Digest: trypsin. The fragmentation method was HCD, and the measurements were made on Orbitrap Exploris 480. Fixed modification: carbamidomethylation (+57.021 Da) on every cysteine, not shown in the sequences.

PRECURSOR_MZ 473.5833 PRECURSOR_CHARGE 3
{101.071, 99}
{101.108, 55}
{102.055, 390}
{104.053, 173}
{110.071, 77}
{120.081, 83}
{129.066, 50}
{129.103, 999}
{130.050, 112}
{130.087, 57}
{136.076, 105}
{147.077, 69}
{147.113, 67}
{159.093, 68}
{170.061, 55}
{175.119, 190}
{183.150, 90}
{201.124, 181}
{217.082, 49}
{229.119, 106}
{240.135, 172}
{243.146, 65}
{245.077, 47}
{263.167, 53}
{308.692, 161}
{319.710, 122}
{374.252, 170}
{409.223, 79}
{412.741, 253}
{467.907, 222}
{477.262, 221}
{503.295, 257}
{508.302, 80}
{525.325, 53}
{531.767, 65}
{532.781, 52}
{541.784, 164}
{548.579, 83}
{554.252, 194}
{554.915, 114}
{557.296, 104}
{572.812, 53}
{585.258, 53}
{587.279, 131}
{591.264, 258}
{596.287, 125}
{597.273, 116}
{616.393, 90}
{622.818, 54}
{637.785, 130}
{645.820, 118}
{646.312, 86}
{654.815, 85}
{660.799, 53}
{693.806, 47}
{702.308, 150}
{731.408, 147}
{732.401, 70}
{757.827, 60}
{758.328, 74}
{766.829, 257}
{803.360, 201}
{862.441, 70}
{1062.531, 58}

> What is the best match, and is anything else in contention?
KVEAEMDLEAKR
Confidence in the match: confident
Runners-up: n/a

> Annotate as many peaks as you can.
101.108 [a(1)], 102.055 [Imm-E], 104.053 [Imm-M], 175.119 [y(1)], 243.146 [y(4)-H2O++], 308.692 [y(5)++], 374.252 [y(3)], 467.907 [p-NH3+++], 503.295 [y(4)], 531.767 [y(9)++], 557.296 [b(5)], 587.279 [y(10)-H2O++], 596.287 [y(10)++], 622.818 [b(11)++], 645.820 [y(11)++], 731.408 [y(6)], 803.360 [b(7)], 862.441 [y(7)], 1062.531 [y(9)]

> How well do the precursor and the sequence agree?
Expected m/z 473.5818; deviation +3.2 ppm.

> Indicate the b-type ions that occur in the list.
b5, b7 and b11.

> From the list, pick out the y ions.
y1, y3, y4, y5, y6, y7, y9, y10 and y11.

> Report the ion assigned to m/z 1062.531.
m/z 1062.531 is assigned as y(9), that is, the last 9 residues (AEMDLEAKR), charge 1+.